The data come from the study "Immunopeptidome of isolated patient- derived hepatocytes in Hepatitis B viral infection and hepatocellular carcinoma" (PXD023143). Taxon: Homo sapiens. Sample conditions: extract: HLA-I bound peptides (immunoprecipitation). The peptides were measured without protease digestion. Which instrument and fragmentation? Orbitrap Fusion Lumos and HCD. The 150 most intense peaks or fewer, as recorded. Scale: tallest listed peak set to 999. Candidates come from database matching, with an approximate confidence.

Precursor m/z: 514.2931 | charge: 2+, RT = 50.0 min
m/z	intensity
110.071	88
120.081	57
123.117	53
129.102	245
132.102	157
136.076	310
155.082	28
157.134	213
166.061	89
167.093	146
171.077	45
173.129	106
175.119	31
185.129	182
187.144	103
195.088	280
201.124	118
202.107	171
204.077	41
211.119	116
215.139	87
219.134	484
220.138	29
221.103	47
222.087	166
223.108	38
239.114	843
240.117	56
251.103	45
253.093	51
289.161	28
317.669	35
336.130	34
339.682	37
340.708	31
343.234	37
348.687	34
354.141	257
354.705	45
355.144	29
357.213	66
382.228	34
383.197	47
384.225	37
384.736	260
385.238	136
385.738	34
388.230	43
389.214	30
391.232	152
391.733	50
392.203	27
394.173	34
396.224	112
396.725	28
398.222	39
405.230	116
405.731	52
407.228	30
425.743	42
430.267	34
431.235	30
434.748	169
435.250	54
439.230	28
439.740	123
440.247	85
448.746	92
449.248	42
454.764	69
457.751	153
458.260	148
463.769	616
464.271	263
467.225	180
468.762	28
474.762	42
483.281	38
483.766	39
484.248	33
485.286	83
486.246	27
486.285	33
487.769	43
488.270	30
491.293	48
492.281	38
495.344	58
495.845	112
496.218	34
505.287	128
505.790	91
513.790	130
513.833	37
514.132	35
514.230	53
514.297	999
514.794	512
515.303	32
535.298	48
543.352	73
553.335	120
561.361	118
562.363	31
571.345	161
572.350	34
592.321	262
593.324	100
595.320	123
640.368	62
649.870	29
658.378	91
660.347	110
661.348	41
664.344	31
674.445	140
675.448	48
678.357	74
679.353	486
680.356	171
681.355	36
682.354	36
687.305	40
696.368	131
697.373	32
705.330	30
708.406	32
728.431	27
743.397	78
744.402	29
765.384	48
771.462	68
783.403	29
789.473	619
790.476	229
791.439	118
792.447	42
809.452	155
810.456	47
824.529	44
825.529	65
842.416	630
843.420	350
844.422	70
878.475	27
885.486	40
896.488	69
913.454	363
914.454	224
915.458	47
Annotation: 514.297: precursor++, 239.114: b2, 789.473: y7, 463.769: y8++, 514.794: precursor++ M+1, 219.134: y2, 464.271: y8++ M+1, 354.141: b3, 790.476: y7 M+1, 467.225: b4, 132.102: y1, 809.452: b7, 458.260: internal-DLKT, 674.445: y6, 696.368: b6, 505.287: precursor-H2O++, 439.740: b8-H2O++, 595.320: b5, 791.439: b7-H2O, 201.124: y2-H2O, 561.361: y5, 405.230: b7++, 211.119: a2, 396.224: b7-H2O++, 187.144: internal-TL-CO, 448.746: b8++, 505.790: precursor-H2O++ M+1, 110.071: Imm-H, 215.139: internal-TL, 678.357: b6-H2O, 543.352: y5-H2O, 896.488: b8, 454.764: y8-H2O++, 771.462: y7-H2O, 357.213: internal-DLK, 240.117: b2 M+1, 405.731: b7++ M+1, 253.093: internal-HD, 675.448: y6 M+1, 810.456: b7 M+1, 221.103: b2-H2O, 449.248: b8++ M+1, 792.447: b7-H2O M+1, 343.234: internal-LKT, 339.682: b6-H2O++, 336.130: b3-H2O, 430.267: internal-KTLS, 348.687: b6++, 697.373: b6 M+1, 562.363: y5 M+1, 220.138: y2 M+1, 355.144: b3 M+1, 396.725: b7-H2O++ M+1, 289.161: b5-H2O++, 439.230: a4, 878.475: b8-H2O
Best candidate: THDLKTLSL [very high, 99%]
Molecular formula: C45H78N12O15; Calculated monoisotopic mass: 1026.5710 Da; Precursor error: +0.7 ppm; Backbone bonds with an ion: 8 of 8; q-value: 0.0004; From protein: Cleavage and polyadenylation specificity factor subunit 1 (CPSF1, Q10570); Position in protein: 112-120; Species: Homo sapiens